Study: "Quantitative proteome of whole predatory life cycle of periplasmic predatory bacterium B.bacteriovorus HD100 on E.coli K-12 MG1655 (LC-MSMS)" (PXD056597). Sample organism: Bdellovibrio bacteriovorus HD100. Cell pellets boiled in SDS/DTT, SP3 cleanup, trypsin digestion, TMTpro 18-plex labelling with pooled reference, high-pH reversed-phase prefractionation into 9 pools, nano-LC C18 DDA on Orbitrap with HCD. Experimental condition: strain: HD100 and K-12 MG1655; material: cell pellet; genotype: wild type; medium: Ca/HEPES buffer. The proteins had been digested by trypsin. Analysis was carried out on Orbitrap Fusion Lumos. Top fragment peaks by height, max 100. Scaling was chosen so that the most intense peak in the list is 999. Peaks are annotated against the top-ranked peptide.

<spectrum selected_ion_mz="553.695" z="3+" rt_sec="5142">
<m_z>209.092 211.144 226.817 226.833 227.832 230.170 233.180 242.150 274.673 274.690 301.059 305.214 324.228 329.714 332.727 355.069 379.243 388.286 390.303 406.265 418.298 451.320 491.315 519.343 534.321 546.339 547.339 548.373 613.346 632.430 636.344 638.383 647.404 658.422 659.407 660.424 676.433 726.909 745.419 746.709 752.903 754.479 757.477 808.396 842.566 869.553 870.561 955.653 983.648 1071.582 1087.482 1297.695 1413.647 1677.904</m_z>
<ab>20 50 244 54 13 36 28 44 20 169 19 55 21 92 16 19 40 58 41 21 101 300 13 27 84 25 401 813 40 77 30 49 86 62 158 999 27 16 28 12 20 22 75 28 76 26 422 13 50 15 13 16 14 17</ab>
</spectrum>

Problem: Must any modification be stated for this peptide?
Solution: The answer is yes: a TMTpro tag on the N-terminus and a TMTpro tag on K9.

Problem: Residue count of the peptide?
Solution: 9 residues in total.

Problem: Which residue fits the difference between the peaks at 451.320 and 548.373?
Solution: The gap is 97.053, which matches proline (P), residue mass 97.053.

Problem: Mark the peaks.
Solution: {"y1 +K(tmtpro)": 451.320, "y2 +P": 548.373, "y2^2": 274.690, "y3 +Q": 676.433, "b1 +(tmtpro)-L": 418.298, "b2 +E": 547.339, "b3 +L": 660.424, "b4 +P": 757.477, "b5 +L": 870.561, "b6 +I": 983.648, "y3-H2O": 658.422, "y3-NH3": 659.407, "a1": 390.303, "a2": 519.343, "a3": 632.430, "a5": 842.566, "a6": 955.653, "int LP": 211.144, "int IQ": 242.150, "int LPL": 324.228, "tag ion": 305.214}

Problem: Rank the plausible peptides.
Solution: (tmtpro)-LELPLIQPK(tmtpro) (very strong)

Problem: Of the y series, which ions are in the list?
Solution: y1, y2 and y3.